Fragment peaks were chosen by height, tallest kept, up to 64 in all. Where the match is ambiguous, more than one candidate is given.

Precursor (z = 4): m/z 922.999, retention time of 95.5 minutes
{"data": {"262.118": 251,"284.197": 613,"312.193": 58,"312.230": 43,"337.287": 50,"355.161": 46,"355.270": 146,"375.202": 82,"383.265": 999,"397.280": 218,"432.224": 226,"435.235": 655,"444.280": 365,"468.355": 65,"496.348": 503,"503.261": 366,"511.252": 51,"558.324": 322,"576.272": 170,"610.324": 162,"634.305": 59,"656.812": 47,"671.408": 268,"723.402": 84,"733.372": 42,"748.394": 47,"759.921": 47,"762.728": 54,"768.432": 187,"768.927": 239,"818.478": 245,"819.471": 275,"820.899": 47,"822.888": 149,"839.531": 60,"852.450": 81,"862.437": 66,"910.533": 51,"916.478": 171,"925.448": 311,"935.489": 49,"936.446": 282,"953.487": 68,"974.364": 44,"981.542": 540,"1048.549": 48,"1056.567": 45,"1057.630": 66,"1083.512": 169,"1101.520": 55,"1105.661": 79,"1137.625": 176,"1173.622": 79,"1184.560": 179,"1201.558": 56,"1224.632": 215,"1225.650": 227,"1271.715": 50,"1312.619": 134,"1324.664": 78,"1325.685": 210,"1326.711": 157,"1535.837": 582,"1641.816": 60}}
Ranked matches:
1. ALVVIPAGEVGVIETMGTVDTTPLTSGVYFLNPLSK, probability 90%
Molecular formula: C168H274N38O52S; Intensity explained: 49%; Bond coverage: 11 of 35; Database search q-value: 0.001; Protein's organism: Synechocystis sp.; Measured neutral mass: 3687.967 Da; Residues the ladder does not order: A1-V3, P6-V12, I13-T22, P23-S26, G27-V28, P33-K36
Matched peaks:
b3: 284.197
internal TPL: 312.193
internal LVV: 312.230
internal PAGE: 355.161
a4: 355.270
internal FLN: 375.202
b4: 383.265
y4: 444.280
a5: 468.355
b5: 496.348
internal PAGEVG: 511.252
y5: 558.324
y6: 671.408
y14-NH3^2: 759.921
y14^2: 768.432
y14^2 iso1: 768.927
y7: 818.478
y8: 981.542
b12: 1105.661
y10: 1137.625
y14: 1535.837

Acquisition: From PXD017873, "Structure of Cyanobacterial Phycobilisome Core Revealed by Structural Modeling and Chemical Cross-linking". The material is from Synechocystis sp. PCC 6803 substr. GT-S. Experimental condition: treatment: BS3 chemical cross-linking. Cleaved with trypsin. Note that the instrument was Q Exactive HF.